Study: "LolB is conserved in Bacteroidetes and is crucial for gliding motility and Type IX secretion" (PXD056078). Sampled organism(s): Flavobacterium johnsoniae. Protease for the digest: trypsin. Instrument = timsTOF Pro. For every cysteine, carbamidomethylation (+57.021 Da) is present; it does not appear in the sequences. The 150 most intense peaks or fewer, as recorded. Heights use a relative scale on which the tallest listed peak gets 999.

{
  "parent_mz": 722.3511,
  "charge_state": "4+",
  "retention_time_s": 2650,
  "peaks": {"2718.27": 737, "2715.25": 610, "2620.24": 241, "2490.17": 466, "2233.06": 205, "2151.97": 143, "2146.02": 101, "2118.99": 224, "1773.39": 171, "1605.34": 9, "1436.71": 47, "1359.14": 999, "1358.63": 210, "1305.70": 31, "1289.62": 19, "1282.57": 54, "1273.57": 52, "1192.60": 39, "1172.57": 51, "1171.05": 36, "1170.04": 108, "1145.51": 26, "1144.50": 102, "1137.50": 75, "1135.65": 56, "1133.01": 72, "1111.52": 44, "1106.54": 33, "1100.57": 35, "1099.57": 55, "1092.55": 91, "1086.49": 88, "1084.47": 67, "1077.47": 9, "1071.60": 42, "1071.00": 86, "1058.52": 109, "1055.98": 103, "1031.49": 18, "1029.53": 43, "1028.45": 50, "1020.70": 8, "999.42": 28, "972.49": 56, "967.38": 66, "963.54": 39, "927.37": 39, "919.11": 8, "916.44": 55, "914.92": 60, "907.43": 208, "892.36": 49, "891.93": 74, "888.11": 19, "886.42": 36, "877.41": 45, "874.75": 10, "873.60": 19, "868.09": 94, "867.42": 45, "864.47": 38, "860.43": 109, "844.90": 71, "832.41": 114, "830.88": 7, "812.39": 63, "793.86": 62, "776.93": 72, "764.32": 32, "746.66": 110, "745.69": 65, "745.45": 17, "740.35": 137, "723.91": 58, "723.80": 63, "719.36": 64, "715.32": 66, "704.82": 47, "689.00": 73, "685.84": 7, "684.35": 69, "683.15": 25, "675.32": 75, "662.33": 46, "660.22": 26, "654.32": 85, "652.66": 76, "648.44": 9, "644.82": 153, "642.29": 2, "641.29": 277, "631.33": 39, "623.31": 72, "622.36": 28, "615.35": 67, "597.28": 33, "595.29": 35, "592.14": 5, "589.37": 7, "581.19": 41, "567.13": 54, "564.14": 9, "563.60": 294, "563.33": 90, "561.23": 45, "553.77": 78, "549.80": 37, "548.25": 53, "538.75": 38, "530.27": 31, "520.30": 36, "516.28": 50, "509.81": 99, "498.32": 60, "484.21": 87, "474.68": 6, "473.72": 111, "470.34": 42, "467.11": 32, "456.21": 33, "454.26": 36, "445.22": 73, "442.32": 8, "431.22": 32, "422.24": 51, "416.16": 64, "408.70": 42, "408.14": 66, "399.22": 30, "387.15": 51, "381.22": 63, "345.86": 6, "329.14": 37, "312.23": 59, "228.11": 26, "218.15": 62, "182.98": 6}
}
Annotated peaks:
218.15 y2+ +AK
381.22 y3+ +Y
622.36 y6+ +GLA
1144.50 y10+
641.29 y11++ +H
886.42 y15++
914.92 y16++ +G
2233.06 y20+
2490.17 y23+ +GAE
1358.63 y25++ +PE
654.32 b7+
1058.52 b11+
1133.01 b21++
812.39 b23+++ +GL
719.36 y7-H2O+
877.41 y15-H2O++
1172.57 y21-H2O++
1145.51 y10+ isotope
First choice: GLPEGAELGPHGIMVFHDYEDGLAYAK
Estimated probability: 90%
Also possible: n/a
Modifications: none | Elemental formula: C131H192N32O40S | Theoretical neutral mass: 2885.3694 Da | Precursor mass error: +2.0 ppm | Intensity explained: 18% | Bonds covered: 11 of 26 | Measured neutral mass: 2885.375 Da | Order not shown by the fragments: G1-L2, P3-E4, G5-E7, L8-H11, I13-F16, D18-D21, G22-L23, A26-K27